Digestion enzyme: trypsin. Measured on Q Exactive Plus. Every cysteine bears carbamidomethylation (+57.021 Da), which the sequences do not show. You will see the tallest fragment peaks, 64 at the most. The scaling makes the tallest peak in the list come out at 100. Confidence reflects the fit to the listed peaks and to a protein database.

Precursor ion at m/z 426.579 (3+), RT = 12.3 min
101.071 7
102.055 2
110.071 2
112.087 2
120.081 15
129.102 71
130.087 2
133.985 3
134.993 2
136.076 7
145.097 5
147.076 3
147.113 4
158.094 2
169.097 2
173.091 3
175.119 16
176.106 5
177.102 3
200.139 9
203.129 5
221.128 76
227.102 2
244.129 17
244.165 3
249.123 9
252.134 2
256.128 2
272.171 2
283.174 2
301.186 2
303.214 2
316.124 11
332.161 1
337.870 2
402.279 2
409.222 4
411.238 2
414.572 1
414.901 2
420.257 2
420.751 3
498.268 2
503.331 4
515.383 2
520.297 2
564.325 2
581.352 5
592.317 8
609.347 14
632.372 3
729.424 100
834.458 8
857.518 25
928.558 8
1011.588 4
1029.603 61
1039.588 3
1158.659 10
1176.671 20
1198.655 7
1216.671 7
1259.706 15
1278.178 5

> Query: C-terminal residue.
Arginine (R).

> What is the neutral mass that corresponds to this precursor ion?
1276.715 Da [(m/z − 1.00728) × 3].

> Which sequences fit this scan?
TFTAKPETVKR - high, 99%

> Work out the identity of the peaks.
m/z 102.055: imm. E
m/z 112.087: imm. R-NH3
m/z 120.081: imm. F
m/z 145.097: int TA-CO
m/z 158.094: y1-NH3
m/z 173.091: int TA
m/z 175.119: y1
m/z 200.139: int AK
m/z 221.128: a2
m/z 227.102: int PE
m/z 249.123: b2
m/z 283.174: int TAK-H2O
m/z 301.186: int TAK
m/z 303.214: y2
m/z 332.161: b3-H2O
m/z 402.279: y3
m/z 420.257: y7-H2O²⁺
m/z 420.751: y7-NH3²⁺
m/z 503.331: y4
m/z 632.372: y5
m/z 729.424: y6
m/z 857.518: y7
m/z 928.558: y8
m/z 1011.588: y9-H2O
m/z 1029.603: y9
m/z 1158.659: y10-H2O
m/z 1176.671: y10

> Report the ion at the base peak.
The signal at m/z 729.424 corresponds to y6, namely the last 6 residues (PETVKR), charge 1+.

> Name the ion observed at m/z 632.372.
m/z 632.372 is y5: the last 5 residues (ETVKR), charge 1+.

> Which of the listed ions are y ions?
y1, y2, y3, y4, y5, y6, y7, y8, y9 and y10.